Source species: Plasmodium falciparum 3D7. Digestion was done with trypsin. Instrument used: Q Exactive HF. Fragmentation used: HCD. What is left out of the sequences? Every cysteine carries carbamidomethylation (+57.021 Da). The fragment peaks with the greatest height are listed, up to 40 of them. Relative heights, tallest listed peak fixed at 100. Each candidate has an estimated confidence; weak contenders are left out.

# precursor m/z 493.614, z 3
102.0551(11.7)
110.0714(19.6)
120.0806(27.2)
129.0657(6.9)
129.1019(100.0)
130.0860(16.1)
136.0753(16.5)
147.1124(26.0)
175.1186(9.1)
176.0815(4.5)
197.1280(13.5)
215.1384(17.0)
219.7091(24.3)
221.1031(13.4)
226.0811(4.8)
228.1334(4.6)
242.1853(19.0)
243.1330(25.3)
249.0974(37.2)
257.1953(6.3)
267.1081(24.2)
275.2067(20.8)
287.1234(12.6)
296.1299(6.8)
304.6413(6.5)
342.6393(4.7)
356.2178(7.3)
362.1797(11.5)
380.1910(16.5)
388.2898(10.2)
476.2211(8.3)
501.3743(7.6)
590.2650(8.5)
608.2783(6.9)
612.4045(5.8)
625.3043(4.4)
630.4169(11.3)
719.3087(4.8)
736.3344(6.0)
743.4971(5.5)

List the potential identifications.
EHLNNQLEILKK
Confidence: 99%

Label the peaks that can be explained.
y1-H2O 129.1019, b2-H2O 249.0974, y1 147.1124, internal-LE 243.1330, b2 267.1081, y2 275.2067, Imm-H 110.0714, internal-LK 242.1853, internal-LE-CO 215.1384, b3 380.1910, y1-NH3 130.0860, a1 102.0551, b3-H2O 362.1797, y5 630.4169, y3 388.2898, b5-H2O 590.2650, b4-H2O 476.2211, y4 501.3743, internal-LEI 356.2178, b5 608.2783, b5-NH3^2 296.1299, b5^2 304.6413, y2-H2O 257.1953, b6 736.3344, y5-H2O 612.4045, y6 743.4971, b6-NH3 719.3087, internal-LN 228.1334

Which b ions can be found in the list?
b2, b3, b5 and b6.

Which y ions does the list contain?
y1, y2, y3, y4, y5 and y6.